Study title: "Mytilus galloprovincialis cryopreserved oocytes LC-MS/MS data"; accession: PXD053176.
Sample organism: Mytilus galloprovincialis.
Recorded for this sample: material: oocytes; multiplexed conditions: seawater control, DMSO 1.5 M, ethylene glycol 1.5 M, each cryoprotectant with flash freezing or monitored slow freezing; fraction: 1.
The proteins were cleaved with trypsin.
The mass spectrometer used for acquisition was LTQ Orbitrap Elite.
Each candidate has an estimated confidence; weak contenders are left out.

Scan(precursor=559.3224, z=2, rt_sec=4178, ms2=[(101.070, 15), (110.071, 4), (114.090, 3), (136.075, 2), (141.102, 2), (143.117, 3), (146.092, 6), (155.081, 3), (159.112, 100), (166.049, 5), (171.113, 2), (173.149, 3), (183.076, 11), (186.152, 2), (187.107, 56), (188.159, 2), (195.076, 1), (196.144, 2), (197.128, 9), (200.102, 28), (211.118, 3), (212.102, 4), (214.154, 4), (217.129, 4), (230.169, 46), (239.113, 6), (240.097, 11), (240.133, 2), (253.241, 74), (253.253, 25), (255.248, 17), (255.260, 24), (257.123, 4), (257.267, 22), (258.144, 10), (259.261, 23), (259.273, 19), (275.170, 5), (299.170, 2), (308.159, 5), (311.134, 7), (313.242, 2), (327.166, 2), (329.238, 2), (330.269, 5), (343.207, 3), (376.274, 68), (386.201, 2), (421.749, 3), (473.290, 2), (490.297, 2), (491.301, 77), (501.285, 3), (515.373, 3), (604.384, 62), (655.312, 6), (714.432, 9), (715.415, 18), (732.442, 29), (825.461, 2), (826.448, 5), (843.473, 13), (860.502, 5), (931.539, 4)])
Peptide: SVAQQLDK(tmt)
Probability correct: 99%
Modifications: a TMT 6/10/11-plex tag on K8
Theoretical neutral mass: 1116.6342 Da
Precursor error: -3.5 ppm
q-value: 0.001
Species: Mytilus galloprovincialis
Assignments: a(2) 159.112, y(2) 491.301, y(1) 376.274, y(3) 604.384, b(2) 187.107, tag ion 230.169, y(4) 732.442, internal-AQ 200.102, y(4)-NH3 715.415, Imm-Q 101.070, y(5)-NH3 843.473, b(3) 258.144, y(4)-H2O 714.432, y(5) 860.502, internal-QQ 257.123, y(6) 931.539, y(5)-H2O++ 421.749, internal-VA-CO 143.117, y(2)-H2O 473.290, b(3)-H2O 240.133, b(4) 386.201, internal-VA 171.113, internal-VAQ 299.170